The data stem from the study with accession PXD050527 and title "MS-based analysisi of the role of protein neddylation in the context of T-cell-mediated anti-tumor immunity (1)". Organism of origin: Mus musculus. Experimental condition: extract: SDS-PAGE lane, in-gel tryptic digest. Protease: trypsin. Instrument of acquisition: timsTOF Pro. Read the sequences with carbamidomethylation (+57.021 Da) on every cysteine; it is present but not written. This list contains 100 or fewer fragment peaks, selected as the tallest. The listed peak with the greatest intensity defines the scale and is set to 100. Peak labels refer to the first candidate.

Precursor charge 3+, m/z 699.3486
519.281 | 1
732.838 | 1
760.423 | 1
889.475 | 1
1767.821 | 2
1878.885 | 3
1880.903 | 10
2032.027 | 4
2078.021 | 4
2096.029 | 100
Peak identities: 519.281 [y5]; 760.423 [y7 +QL]; 889.475 [y8 +E]; 1767.821 [y15]; 1880.903 [y16 +I]; 732.838 [b12²⁺]; 1878.885 [b16]; 2096.029 [parent]
Best hit: SKIEM(+15.99)EETDKEQLTAEAK, 90%
Chemical formula: C86H146N22O36S | Calculated monoisotopic mass: 2094.9991 Da | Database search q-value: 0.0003 | Source protein: TNFAIP3-interacting protein 1 (Tnip1, Q9WUU8) | Residues: 385-402 | Taxon: Mus musculus | Order not shown by the fragments: S1-K2, E4-K10, T14-E16, A17-K18